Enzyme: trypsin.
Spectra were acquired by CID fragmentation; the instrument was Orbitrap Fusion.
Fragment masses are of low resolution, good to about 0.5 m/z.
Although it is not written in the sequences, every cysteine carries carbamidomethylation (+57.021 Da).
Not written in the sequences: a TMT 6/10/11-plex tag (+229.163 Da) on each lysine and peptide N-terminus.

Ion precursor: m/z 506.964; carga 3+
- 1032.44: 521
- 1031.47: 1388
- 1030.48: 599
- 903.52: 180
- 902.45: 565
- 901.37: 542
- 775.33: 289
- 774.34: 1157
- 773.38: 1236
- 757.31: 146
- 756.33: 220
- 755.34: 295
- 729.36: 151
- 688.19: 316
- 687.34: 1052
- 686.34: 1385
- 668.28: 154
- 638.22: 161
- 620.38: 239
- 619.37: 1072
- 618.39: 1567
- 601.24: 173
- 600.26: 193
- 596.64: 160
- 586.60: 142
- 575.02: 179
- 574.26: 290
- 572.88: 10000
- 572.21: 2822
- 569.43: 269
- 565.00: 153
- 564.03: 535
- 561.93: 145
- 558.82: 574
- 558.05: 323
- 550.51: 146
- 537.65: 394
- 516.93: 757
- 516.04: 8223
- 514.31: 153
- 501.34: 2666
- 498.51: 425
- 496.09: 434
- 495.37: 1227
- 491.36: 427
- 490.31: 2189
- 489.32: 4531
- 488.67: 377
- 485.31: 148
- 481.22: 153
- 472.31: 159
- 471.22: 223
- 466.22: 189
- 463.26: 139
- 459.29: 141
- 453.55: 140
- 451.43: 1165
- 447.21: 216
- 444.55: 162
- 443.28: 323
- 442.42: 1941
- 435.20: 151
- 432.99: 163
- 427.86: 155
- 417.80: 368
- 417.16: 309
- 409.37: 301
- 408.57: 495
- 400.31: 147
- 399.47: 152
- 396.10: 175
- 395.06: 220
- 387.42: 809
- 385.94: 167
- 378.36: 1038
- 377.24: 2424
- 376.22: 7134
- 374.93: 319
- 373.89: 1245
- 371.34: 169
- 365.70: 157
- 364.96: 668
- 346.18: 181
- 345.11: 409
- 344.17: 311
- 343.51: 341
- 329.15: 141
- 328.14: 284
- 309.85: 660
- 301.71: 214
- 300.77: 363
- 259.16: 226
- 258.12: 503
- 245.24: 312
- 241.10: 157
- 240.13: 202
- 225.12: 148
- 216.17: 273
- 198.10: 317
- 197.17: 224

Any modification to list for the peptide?
The answer is no.

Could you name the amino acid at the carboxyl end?
That is lysine (K).

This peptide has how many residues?
Residue count: 9.

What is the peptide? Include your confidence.
IDDLSQEIK
Chance of being right: 99%

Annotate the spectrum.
[(376.22, "y1"), (489.32, "y2"), (618.39, "y3"), (373.89, "y4++"), (417.16, "y5++"), (686.34, "b4"), (773.38, "b5"), (387.42, "b5++"), (901.37, "b6"), (451.43, "b6++"), (1030.48, "b7"), (516.04, "b7++"), (572.21, "b8++"), (755.34, "b5-H2O"), (442.42, "b6-H2O++"), (377.24, "y1 13C")]

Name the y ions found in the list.
y1, y2, y3, y4 and y5.